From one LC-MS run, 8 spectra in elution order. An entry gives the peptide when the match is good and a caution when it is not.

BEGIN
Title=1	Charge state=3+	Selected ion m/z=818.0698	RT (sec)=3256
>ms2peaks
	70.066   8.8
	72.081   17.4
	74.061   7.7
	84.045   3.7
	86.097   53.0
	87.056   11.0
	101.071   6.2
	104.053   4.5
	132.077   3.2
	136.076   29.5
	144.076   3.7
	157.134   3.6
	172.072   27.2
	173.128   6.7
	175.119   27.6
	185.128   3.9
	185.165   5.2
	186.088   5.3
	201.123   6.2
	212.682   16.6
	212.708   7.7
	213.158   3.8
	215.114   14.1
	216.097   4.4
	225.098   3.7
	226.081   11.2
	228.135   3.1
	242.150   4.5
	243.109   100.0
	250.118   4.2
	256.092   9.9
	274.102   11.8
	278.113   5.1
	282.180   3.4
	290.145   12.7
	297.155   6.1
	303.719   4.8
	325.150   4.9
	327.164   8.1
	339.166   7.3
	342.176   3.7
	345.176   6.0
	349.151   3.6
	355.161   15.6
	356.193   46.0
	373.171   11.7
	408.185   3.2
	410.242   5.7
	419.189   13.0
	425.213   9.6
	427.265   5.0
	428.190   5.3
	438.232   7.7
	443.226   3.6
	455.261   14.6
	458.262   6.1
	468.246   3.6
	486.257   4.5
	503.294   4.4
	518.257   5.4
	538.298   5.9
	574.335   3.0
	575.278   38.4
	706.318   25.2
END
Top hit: NGALVSINQGQTTNYAIMGVEDR via the M+1 peak
Confidence in the match: 0.85
Theoretical neutral mass: 2450.1860 Da
Peaks accounted for: 72.08 Imm-V; 74.06 Imm-T; 84.05 Imm-E-H2O; 86.10 Imm-L/I; 87.06 a1; 101.07 Imm-Q; 104.05 Imm-M; 136.08 Imm-Y; 144.08 a2; 157.13 internal-AL-CO; 172.07 b2; 173.13 internal-SI-CO; 175.12 y1; 185.13 internal-AL; 185.17 internal-LV-CO; 186.09 internal-QG; 201.12 internal-SI; 213.16 internal-LV; 215.11 a3; 216.10 internal-TN; 225.10 b3-H2O; 226.08 b3-NH3; 228.14 internal-IN; 242.15 internal-GAL; 243.11 b3; 250.12 internal-NY-CO; 278.11 internal-NY; 290.15 y2; 339.17 b4-NH3; 349.15 internal-NYA; 356.19 b4; 419.19 y3; 427.27 a5; 428.19 internal-NQGQ; 438.23 b5-NH3; 443.23 internal-SINQ; 455.26 b5; 518.26 y4; 575.28 y5; 706.32 y6

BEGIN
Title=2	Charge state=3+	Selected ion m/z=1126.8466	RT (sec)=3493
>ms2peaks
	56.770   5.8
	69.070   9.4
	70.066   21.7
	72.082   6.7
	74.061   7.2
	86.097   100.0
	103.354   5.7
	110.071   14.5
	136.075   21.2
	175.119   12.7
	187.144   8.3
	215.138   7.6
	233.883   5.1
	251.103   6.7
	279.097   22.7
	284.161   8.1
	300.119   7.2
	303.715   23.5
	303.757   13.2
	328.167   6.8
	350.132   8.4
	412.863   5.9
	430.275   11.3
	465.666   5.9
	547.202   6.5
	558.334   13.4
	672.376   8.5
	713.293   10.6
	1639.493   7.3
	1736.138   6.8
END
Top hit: YDAEDGSFAHVMTISTIPSDWDEHNGAAAIR via the M+2 peak
Confidence in the match: 0.60
Peaks accounted for: 70.07 Imm-P; 72.08 Imm-V; 74.06 Imm-T; 86.10 Imm-L/I; 110.07 Imm-H; 136.08 Imm-Y; 175.12 y1; 187.14 internal-TI-CO; 215.14 internal-TI; 251.10 a2; 279.10 b2; 300.12 internal-PSD; 350.13 b3; 430.28 y4; 558.33 y6; 672.38 y7

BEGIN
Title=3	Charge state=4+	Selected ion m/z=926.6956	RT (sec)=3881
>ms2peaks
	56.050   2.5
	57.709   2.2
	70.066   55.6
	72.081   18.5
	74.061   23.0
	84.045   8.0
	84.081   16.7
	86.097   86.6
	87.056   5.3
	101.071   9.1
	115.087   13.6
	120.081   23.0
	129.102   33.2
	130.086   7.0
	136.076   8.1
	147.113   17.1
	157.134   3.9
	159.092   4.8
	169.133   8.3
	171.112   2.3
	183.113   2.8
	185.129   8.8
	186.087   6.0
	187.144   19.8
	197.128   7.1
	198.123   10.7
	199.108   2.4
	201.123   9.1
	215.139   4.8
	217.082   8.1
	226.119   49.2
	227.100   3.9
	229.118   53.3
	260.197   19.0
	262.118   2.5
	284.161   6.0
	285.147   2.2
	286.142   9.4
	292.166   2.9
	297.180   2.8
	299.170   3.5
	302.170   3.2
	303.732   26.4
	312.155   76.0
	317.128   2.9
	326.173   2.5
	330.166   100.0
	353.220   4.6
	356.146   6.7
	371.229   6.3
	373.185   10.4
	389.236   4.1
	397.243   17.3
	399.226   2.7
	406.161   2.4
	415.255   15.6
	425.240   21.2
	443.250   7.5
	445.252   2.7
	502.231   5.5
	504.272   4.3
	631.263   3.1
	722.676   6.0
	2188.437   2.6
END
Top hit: LDTLPQFEEWM[Oxidation]NSYKPEELFNADGSLKDELK via the M+1 peak
Confidence in the match: 0.85
Theoretical neutral mass: 3701.7447 Da
Peaks accounted for: 70.07 Imm-P; 74.06 y1 2+; 84.05 Imm-E-H2O; 84.08 Imm-K-NH3; 86.10 Imm-L/I; 87.06 Imm-N; 101.07 Imm-Q; 120.08 Imm-F; 129.10 y1-H2O; 130.09 y1-NH3; 136.08 Imm-Y; 147.11 y1; 159.09 Imm-W; 186.09 internal-NA; 187.14 internal-TL-CO; 197.13 internal-TL-H2O; 198.12 internal-PQ-CO; 199.11 internal-PE-CO; 201.12 a2; 215.14 internal-TL; 217.08 internal-DT; 226.12 internal-PQ; 227.10 internal-PE; 229.12 b2; 260.20 y2; 262.12 internal-FN; 292.17 internal-YK; 302.17 a3; 312.16 b3-H2O; 330.17 b3; 356.15 internal-PEE; 371.23 y3-H2O; 373.19 internal-PQF; 389.24 y3; 406.16 internal-FEE; 415.26 a4; 425.24 b4-H2O; 443.25 b4; 445.25 y8 2+; 502.23 internal-PQFE; 504.27 y4

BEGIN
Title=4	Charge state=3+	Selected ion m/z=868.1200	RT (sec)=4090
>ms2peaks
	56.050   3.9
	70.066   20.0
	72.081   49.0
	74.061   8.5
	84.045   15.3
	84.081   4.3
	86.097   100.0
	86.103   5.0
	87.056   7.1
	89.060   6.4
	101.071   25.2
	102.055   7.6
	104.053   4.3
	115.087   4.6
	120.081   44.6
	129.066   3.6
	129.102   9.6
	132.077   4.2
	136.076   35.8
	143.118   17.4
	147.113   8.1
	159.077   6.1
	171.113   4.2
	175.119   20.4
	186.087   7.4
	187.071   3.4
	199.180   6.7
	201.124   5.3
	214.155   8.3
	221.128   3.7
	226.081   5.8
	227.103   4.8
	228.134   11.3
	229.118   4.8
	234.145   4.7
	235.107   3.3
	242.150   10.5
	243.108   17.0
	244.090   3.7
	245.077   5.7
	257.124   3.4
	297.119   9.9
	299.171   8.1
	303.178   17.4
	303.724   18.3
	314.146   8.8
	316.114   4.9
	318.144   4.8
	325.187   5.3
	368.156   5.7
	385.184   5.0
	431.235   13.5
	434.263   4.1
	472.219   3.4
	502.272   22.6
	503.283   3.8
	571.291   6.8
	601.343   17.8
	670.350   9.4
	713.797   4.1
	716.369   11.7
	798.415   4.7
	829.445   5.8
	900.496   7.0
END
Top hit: DREGIVQLTFSAANQAALDVAQGAR via the M+1 peak
Confidence in the match: 0.90
Theoretical neutral mass: 2600.3307 Da
Peaks accounted for: 72.08 Imm-V; 74.06 Imm-T; 84.05 Imm-E-H2O; 86.10 Imm-L/I; 87.06 Imm-N; 101.07 Imm-Q; 102.06 Imm-E; 120.08 Imm-F; 129.07 internal-GA; 143.12 internal-GI-CO; 159.08 internal-SA; 171.11 internal-GI; 175.12 y1; 186.09 internal-AN; 187.07 internal-EG; 201.12 internal-LD-CO; 214.16 internal-QL-CO; 228.13 internal-VQ; 229.12 internal-LD; 235.11 internal-FS; 242.15 internal-QL; 243.11 internal-NQ; 257.12 internal-AAN; 299.17 internal-VAQ; 303.18 y3; 314.15 internal-ANQ; 385.18 internal-AANQ; 431.24 y4; 502.27 y5; 571.29 b5; 601.34 y6; 670.35 b6; 716.37 y7; 798.42 b7; 829.45 y8; 900.50 y9

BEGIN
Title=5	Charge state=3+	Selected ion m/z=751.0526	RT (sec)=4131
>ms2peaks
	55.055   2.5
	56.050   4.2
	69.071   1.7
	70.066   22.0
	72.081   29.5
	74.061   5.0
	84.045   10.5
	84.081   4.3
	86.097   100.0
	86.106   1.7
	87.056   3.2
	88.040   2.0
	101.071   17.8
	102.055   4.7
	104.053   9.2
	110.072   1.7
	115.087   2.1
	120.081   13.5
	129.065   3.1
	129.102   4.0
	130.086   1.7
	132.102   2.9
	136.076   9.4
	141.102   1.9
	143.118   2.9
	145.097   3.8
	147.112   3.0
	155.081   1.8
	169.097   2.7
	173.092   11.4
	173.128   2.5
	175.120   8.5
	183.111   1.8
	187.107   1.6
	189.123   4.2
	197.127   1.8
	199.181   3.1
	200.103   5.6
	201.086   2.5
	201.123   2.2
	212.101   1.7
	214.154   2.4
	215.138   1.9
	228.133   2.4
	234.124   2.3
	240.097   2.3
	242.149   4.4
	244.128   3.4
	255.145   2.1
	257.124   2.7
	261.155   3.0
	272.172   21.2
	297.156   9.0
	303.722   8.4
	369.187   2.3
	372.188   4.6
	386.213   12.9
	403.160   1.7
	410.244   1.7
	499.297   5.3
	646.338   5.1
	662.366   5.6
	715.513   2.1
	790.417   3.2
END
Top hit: TAAQMYGSPAQLLQQYLNPR via the M+1 peak
Confidence in the match: 0.90
Theoretical neutral mass: 2249.1263 Da
Peaks accounted for: 70.07 Imm-P; 74.06 a1; 84.05 Imm-Q-NH3; 86.10 Imm-L/I; 87.06 Imm-N; 101.07 Imm-Q; 104.05 Imm-M; 136.08 Imm-Y; 141.10 internal-PA-CO; 145.10 a2; 155.08 b2-H2O; 169.10 internal-PA; 173.09 b2; 175.12 y1; 200.10 internal-AQ; 212.10 internal-NP; 214.15 internal-QL-CO; 228.13 internal-LN; 242.15 internal-QL; 244.13 b3; 255.15 y2-NH3; 257.12 internal-QQ; 272.17 y2; 297.16 internal-PAQ; 369.19 y3-NH3; 372.19 b4; 386.21 y3; 499.30 y4; 662.37 y5; 790.42 y6

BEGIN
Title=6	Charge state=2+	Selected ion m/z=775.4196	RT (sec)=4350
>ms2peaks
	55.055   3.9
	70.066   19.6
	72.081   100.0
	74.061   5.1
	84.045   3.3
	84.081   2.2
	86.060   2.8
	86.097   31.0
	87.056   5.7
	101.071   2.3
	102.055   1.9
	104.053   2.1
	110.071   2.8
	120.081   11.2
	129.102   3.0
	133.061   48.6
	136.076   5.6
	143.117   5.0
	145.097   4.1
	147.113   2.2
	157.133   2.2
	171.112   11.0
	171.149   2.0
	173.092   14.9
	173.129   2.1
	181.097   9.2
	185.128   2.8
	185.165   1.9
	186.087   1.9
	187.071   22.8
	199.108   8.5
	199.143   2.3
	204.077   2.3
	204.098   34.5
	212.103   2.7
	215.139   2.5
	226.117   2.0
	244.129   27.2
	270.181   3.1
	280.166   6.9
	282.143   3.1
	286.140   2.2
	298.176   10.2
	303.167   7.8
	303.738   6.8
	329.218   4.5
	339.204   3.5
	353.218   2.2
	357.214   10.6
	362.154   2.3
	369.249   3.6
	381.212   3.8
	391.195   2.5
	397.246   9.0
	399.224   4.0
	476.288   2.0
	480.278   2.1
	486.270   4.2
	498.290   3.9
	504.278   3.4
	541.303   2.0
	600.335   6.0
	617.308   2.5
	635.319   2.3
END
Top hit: TAALFMTLTPTVVAN
Confidence in the match: 0.99
Theoretical neutral mass: 1548.8222 Da
Peaks accounted for: 70.07 Imm-P; 72.08 Imm-V; 74.06 a1; 86.10 Imm-L/I; 87.06 Imm-N; 104.05 Imm-M; 120.08 Imm-F; 133.06 y1; 143.12 internal-VA-CO; 145.10 a2; 157.13 internal-AL-CO; 171.11 internal-VA; 171.15 internal-VV-CO; 173.09 b2; 181.10 internal-TP-H2O; 185.13 internal-AL; 186.09 y2-H2O; 187.07 y2-NH3; 199.11 internal-TP; 199.14 internal-VV; 204.10 y2; 215.14 internal-TL; 226.12 b3-H2O; 244.13 b3; 270.18 internal-VVA; 280.17 internal-PTV-H2O; 286.14 y3-NH3; 298.18 internal-PTV; 303.17 y3; 329.22 a4; 339.20 b4-H2O; 357.21 b4; 397.25 internal-PTVV; 399.22 internal-TPTV; 476.29 a5; 486.27 b5-H2O; 504.28 b5; 600.34 y6; 617.31 b6-H2O; 635.32 b6

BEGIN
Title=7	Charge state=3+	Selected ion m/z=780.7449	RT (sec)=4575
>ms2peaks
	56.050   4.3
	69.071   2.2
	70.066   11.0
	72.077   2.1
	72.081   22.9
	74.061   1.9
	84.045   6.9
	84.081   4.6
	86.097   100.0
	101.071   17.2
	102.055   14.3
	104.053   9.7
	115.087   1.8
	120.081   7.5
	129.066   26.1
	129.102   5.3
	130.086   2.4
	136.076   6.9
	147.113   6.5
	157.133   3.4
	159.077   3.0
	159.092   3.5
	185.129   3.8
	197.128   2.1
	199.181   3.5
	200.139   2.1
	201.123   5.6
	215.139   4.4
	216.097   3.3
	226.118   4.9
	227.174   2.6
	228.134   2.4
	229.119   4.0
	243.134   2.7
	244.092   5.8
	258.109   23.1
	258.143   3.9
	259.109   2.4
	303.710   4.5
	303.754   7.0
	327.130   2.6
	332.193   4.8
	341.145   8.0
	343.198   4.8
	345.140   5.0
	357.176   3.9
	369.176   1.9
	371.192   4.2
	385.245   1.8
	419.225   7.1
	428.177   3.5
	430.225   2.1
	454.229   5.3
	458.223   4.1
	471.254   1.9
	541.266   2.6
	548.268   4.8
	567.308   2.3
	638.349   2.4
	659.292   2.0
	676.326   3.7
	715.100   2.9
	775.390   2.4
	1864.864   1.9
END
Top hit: GAEISPQDLLAILDQVQESGQK via the M+1 peak
Confidence in the match: 0.90
Theoretical neutral mass: 2338.2016 Da
Peaks accounted for: 70.07 Imm-P; 72.08 Imm-V; 74.06 y1 2+; 84.05 Imm-E-H2O; 84.08 Imm-K-NH3; 86.10 Imm-L/I; 101.07 a2; 102.06 Imm-E; 129.07 b2; 129.10 y1-H2O; 130.09 y1-NH3; 147.11 y1; 157.13 internal-LA-CO; 185.13 internal-LA; 199.18 internal-LL-CO; 200.14 internal-QV-CO; 201.12 internal-IS; 215.14 internal-EI-CO; 216.10 internal-QD-CO; 226.12 internal-PQ; 227.17 internal-LL; 228.13 internal-QV; 229.12 internal-DL; 243.13 internal-EI; 244.09 internal-QD; 258.11 b3; 258.14 y2-NH3; 327.13 internal-QES-H2O; 332.19 y3; 341.15 internal-PQD; 343.20 a4; 345.14 internal-QES; 357.18 internal-QDL; 371.19 b4; 419.23 y4; 428.18 internal-SPQD; 454.23 internal-PQDL; 458.22 b5; 548.27 y5; 638.35 internal-PQDLLA; 676.33 y6; 775.39 y7

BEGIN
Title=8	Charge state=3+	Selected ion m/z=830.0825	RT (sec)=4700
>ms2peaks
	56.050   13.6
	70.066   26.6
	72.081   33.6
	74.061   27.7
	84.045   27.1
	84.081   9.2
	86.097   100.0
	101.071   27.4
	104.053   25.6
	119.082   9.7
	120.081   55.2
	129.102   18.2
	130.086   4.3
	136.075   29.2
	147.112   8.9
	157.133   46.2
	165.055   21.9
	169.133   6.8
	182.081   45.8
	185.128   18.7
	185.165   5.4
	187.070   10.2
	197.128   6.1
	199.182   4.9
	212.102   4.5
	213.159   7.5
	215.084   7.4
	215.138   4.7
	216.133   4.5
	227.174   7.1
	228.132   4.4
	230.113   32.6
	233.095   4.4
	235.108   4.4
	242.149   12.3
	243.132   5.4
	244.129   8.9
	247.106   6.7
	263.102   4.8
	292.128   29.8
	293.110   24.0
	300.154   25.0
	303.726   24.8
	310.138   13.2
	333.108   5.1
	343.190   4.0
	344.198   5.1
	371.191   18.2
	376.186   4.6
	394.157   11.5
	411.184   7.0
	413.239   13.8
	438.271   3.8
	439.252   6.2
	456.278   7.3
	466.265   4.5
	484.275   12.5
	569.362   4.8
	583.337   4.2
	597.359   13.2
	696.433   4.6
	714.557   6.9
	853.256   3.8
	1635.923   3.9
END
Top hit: ALGELLVSDDSKPVFIDFMTQY
Confidence in the match: 0.90
Theoretical neutral mass: 2487.2243 Da
Peaks accounted for: 70.07 Imm-P; 72.08 Imm-V; 74.06 Imm-T; 84.05 Imm-E-H2O; 84.08 Imm-K-NH3; 86.10 Imm-L/I; 101.07 Imm-Q; 104.05 Imm-M; 120.08 Imm-F; 136.08 Imm-Y; 157.13 a2; 169.13 internal-PV-CO; 182.08 y1; 185.13 b2; 185.17 internal-LV-CO; 187.07 internal-GE; 197.13 internal-PV; 199.18 internal-LL-CO; 212.10 internal-TQ-H2O; 213.16 internal-LV; 215.08 internal-MT-H2O; 215.14 internal-EL-CO; 216.13 internal-SK; 227.17 internal-LL; 230.11 internal-TQ; 233.10 internal-MT; 235.11 internal-DF-CO; 242.15 b3; 243.13 internal-EL; 263.10 internal-DF; 292.13 y2-H2O; 293.11 y2-NH3; 300.15 internal-LGE; 310.14 y2; 344.20 internal-PVF; 371.19 b4; 376.19 internal-FID; 394.16 y3-NH3; 411.18 y3; 413.24 internal-LGEL; 456.28 a5; 466.27 b5-H2O; 484.28 b5; 569.36 a6; 597.36 b6; 696.43 b7

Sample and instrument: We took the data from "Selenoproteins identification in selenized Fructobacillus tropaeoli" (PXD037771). The sample derives from Fructobacillus tropaeoli. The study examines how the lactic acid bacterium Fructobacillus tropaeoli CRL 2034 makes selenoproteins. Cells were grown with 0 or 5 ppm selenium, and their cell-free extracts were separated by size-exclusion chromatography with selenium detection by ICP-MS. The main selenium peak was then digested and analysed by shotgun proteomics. Enzyme: trypsin. Instrument and fragmentation method: Q Exactive HF, HCD.